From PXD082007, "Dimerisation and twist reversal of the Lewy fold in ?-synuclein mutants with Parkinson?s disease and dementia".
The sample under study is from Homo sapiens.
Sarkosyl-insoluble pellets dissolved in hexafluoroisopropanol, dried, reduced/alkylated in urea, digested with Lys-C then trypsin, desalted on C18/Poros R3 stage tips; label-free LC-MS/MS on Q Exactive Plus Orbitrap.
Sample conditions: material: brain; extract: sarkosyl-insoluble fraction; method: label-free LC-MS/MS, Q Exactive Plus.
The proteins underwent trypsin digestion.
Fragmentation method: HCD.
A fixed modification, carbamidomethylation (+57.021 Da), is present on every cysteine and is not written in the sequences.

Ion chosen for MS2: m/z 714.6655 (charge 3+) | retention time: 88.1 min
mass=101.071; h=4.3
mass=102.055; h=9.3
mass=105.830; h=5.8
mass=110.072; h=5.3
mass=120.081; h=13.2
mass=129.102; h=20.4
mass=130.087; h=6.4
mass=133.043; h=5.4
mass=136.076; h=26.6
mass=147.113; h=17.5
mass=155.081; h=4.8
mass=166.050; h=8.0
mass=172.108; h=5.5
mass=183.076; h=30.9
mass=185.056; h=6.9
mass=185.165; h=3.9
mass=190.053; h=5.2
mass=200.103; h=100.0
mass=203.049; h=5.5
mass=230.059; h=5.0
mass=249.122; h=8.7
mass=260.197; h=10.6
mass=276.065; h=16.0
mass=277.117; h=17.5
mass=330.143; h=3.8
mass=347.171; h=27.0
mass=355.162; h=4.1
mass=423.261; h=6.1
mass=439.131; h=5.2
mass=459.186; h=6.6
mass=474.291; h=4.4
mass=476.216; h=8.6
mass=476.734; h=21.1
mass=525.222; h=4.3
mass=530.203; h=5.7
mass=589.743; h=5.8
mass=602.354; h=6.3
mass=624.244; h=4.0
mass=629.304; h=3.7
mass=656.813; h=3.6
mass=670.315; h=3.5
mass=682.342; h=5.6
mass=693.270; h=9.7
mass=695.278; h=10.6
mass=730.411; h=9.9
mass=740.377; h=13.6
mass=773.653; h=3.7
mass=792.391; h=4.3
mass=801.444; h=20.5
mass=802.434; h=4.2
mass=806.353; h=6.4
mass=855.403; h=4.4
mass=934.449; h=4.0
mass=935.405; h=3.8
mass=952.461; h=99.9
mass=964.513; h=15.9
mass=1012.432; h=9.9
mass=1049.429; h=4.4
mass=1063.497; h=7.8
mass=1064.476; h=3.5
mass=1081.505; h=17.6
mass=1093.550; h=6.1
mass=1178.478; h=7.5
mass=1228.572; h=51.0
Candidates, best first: {"CDYGKAPGAEEYAQQDVLK": "99%"}
Modified residues: only the fixed ones | Molecular formula: C92H140N24O33S | Calculated monoisotopic mass: 2140.9735 Da | Mass error: +0.5 ppm | Bond coverage: 12 of 18 | Protein match: 2',3'-cyclic-nucleotide 3'-phosphodiesterase (CNP, P09543) | Position in protein: 257-275 | Observed mass: 2140.975 Da | Specificity: one end was not made by the enzyme
Ions assigned:
mass=101.071; h=4.3; annotation=imm. Q
mass=102.055; h=9.3; annotation=imm. E
mass=105.830; h=5.8; annotation=?
mass=110.072; h=5.3; annotation=?
mass=120.081; h=13.2; annotation=?
mass=129.102; h=20.4; annotation=y1-H2O
mass=130.087; h=6.4; annotation=y1-NH3
mass=133.043; h=5.4; annotation=a1
mass=136.076; h=26.6; annotation=imm. Y
mass=147.113; h=17.5; annotation=y1
mass=155.081; h=4.8; annotation=?
mass=166.050; h=8.0; annotation=?
mass=172.108; h=5.5; annotation=?
mass=183.076; h=30.9; annotation=?
mass=185.056; h=6.9; annotation=?
mass=185.165; h=3.9; annotation=?
mass=190.053; h=5.2; annotation=?
mass=200.103; h=100.0; annotation=?
mass=203.049; h=5.5; annotation=?
mass=230.059; h=5.0; annotation=?
mass=249.122; h=8.7; annotation=?
mass=260.197; h=10.6; annotation=y2
mass=276.065; h=16.0; annotation=b2
mass=277.117; h=17.5; annotation=?
mass=330.143; h=3.8; annotation=?
mass=347.171; h=27.0; annotation=?
mass=355.162; h=4.1; annotation=int(PGAE)
mass=423.261; h=6.1; annotation=?
mass=439.131; h=5.2; annotation=b3
mass=459.186; h=6.6; annotation=?
mass=474.291; h=4.4; annotation=y4
mass=476.216; h=8.6; annotation=?
mass=476.734; h=21.1; annotation=?
mass=525.222; h=4.3; annotation=b10^2+
mass=530.203; h=5.7; annotation=?
mass=589.743; h=5.8; annotation=b11^2+
mass=602.354; h=6.3; annotation=y5
mass=624.244; h=4.0; annotation=b5
mass=629.304; h=3.7; annotation=?
mass=656.813; h=3.6; annotation=?
mass=670.315; h=3.5; annotation=?
mass=682.342; h=5.6; annotation=?
mass=693.270; h=9.7; annotation=?
mass=695.278; h=10.6; annotation=b6
mass=730.411; h=9.9; annotation=y6
mass=740.377; h=13.6; annotation=?
mass=773.653; h=3.7; annotation=?
mass=792.391; h=4.3; annotation=?
mass=801.444; h=20.5; annotation=y7
mass=802.434; h=4.2; annotation=?
mass=806.353; h=6.4; annotation=?
mass=855.403; h=4.4; annotation=?
mass=934.449; h=4.0; annotation=?
mass=935.405; h=3.8; annotation=?
mass=952.461; h=99.9; annotation=?
mass=964.513; h=15.9; annotation=y8
mass=1012.432; h=9.9; annotation=?
mass=1049.429; h=4.4; annotation=b10
mass=1063.497; h=7.8; annotation=?
mass=1064.476; h=3.5; annotation=?
mass=1081.505; h=17.6; annotation=?
mass=1093.550; h=6.1; annotation=y9
mass=1178.478; h=7.5; annotation=b11
mass=1228.572; h=51.0; annotation=?